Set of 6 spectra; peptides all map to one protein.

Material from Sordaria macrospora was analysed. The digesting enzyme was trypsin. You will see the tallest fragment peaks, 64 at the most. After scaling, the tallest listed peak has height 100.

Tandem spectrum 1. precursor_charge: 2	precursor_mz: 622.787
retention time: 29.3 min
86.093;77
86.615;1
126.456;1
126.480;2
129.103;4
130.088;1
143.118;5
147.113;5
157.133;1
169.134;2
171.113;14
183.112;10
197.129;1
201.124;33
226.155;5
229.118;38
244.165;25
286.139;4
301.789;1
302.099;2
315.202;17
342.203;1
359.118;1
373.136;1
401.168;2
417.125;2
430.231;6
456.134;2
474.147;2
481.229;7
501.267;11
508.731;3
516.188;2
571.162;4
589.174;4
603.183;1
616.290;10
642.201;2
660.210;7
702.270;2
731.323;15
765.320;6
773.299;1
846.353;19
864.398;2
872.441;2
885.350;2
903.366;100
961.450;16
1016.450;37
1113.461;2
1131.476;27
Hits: {"IDIGDDDADAPK": "very high, 99%"}
Annotation:
147.113	y1
244.165	y2
315.202	y3
430.231	y4
501.267	y5
616.290	y6
731.323	y7
846.353	y8
903.366	y9
1016.450	y10
508.731	y10 2+
1131.476	y11
229.118	b2
342.203	b3
129.103	y1-H2O
130.088	y1-NH3
226.155	y2-H2O
885.350	y9-H2O
1113.461	y11-H2O
201.124	a2
143.118	int IG-CO
171.113	int IG
286.139	int DIG
302.099	int DDA
373.136	int DADA
401.168	int DIGD
417.125	int DDDA

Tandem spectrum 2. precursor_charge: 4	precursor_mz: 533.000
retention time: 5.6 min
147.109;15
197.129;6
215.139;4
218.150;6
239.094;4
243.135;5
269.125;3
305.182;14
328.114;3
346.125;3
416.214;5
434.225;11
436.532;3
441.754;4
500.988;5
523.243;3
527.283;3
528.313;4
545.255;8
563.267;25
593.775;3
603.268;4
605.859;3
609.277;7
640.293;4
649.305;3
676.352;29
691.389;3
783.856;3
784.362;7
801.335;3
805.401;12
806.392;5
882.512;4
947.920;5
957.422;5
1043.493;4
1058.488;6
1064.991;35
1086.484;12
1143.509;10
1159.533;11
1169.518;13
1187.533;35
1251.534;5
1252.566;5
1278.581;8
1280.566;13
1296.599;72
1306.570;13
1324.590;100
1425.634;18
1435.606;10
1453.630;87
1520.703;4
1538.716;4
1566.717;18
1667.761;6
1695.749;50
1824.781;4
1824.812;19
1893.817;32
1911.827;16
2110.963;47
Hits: {"EREEQERETHELEESAK": "very high, 99%"}
Annotation:
218.150	y2
305.182	y3
434.225	y4
563.267	y5
676.352	y6
805.401	y7
1043.493	y9
801.335	b6
1086.484	b8
1187.533	b9
1324.590	b10
1453.630	b11
1566.717	b12
783.856	b12 2+
1695.749	b13
1824.812	b14
1911.827	b15
416.214	y4-H2O
545.255	y5-H2O
784.362	y13-H2O 2+
269.125	b2-NH3
1169.518	b9-H2O
1306.570	b10-H2O
1435.606	b11-H2O
1893.817	b15-H2O
1058.488	a8
1159.533	a9
1296.599	a10
1425.634	a11
1538.716	a12
1667.761	a13
1064.991	prec 2+
215.139	int EL-CO
243.135	int EL
328.114	int EES-H2O
346.125	int EES

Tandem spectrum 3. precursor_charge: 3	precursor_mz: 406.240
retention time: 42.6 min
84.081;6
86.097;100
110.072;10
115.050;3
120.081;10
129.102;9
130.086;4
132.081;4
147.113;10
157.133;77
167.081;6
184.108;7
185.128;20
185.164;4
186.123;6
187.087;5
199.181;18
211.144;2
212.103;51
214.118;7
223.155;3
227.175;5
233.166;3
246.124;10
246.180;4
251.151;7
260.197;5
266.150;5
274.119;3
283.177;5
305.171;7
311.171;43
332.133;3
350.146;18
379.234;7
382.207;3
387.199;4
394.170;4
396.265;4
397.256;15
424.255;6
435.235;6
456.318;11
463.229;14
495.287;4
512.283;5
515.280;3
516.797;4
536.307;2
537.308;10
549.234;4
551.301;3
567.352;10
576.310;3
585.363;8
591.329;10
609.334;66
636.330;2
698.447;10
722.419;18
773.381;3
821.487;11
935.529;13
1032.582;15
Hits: {"ALPNVLPDHIK": "very high, 99%"}
Annotation:
147.113	y1
260.197	y2
397.256	y3
512.283	y4
609.334	y5
305.171	y5 2+
722.419	y6
821.487	y7
935.529	y8
1032.582	y9
516.797	y9 2+
185.128	b2
495.287	b5
129.102	y1-H2O
130.086	y1-NH3
591.329	y5-H2O
157.133	a2
184.108	int PN-CO
186.123	int NV-CO
211.144	int LP
212.103	int PN
214.118	int NV
223.155	int HI-CO
251.151	int HI
311.171	int PNV
350.146	int PDH
424.255	int LPNV
463.229	int LPDH
636.330	int PNVLPD
84.081	immonium K-NH3
86.097	immonium L/I
110.072	immonium H

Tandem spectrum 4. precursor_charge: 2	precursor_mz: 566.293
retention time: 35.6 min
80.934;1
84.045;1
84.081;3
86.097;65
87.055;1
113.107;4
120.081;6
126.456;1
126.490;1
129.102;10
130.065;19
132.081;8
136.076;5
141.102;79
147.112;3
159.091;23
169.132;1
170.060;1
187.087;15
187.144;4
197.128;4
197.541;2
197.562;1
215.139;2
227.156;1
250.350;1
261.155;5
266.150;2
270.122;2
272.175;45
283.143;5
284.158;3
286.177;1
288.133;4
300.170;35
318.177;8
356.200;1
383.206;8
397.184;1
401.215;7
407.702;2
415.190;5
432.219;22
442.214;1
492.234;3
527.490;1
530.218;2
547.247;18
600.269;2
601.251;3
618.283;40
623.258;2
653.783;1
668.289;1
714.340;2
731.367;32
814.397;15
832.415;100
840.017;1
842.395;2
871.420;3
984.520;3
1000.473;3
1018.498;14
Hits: {"IWTLADNGNK": "very high, 99%"}
Annotation:
147.112	y1
261.155	y2
318.177	y3
432.219	y4
547.247	y5
618.283	y6
731.367	y7
832.415	y8
1018.498	y9
300.170	b2
401.215	b3
129.102	y1-H2O
415.190	y4-NH3
530.218	y5-NH3
600.269	y6-H2O
601.251	y6-NH3
714.340	y7-NH3
407.702	y8-H2O 2+
383.206	b3-H2O
272.175	a2
187.144	int TL-CO
197.128	int TL-H2O
215.139	int TL
270.122	int WT-H2O
286.177	int TLA
288.133	int WT
84.081	immonium K-NH3
86.097	immonium L/I
87.055	immonium N
159.091	immonium W

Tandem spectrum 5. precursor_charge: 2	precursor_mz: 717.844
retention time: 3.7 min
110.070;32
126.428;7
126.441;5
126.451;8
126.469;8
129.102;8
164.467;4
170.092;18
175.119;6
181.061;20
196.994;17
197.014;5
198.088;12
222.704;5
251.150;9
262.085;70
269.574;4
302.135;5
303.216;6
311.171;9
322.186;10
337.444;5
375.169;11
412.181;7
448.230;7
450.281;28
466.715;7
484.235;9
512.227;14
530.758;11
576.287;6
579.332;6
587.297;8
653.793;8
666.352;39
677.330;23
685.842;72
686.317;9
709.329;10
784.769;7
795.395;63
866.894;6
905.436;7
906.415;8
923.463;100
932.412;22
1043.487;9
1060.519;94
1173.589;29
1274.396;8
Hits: {"NM[Oxidation]LHQESEFRK": "very high, 99%"}
Annotation:
303.216	y2
450.281	y3
579.332	y4
666.352	y5
795.395	y6
923.463	y7
1060.519	y8
530.758	y8 2+
1173.589	y9
587.297	y9 2+
262.085	b2
375.169	b3
512.227	b4
129.102	y1-H2O
905.436	y7-H2O
906.415	y7-NH3
1043.487	y8-NH3
198.088	b2-CH4SO
311.171	b3-CH4SO
448.230	b4-CH4SO
576.287	b5-CH4SO
484.235	a4
685.842	prec-CH4SO 2+
709.329	prec-NH3 2+
251.150	int LH
110.070	immonium H

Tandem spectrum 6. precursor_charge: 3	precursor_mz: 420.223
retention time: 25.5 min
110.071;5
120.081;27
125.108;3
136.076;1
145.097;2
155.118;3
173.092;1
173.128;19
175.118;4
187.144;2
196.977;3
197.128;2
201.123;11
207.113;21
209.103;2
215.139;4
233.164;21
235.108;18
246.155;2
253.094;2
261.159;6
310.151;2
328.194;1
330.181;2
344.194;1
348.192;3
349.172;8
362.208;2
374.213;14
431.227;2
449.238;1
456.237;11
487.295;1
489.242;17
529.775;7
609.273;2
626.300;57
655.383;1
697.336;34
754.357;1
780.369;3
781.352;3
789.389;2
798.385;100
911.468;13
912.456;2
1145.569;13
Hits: {"LSFITAHDQAR": "very high, 99%"}
Annotation:
175.118	y1
246.155	y2
374.213	y3
489.242	y4
626.300	y5
697.336	y6
349.172	y6 2+
798.385	y7
911.468	y8
456.237	y8 2+
529.775	y9 2+
1145.569	y10
201.123	b2
348.192	b3
609.273	y5-NH3
780.369	y7-H2O
781.352	y7-NH3
330.181	b3-H2O
173.128	a2
145.097	int TA-CO
173.092	int TA
187.144	int IT-CO
197.128	int IT-H2O
207.113	int SF-CO
209.103	int AH
215.139	int IT
233.164	int FI-CO
235.108	int SF
253.094	int HD
261.159	int FI
310.151	int TAH
344.194	int FIT-H2O
362.208	int FIT
449.238	int SFIT
110.071	immonium H
120.081	immonium F

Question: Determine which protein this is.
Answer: Actin cytoskeleton-regulatory complex protein PAN1 (SMACR_05347, A0A8S8ZSI4).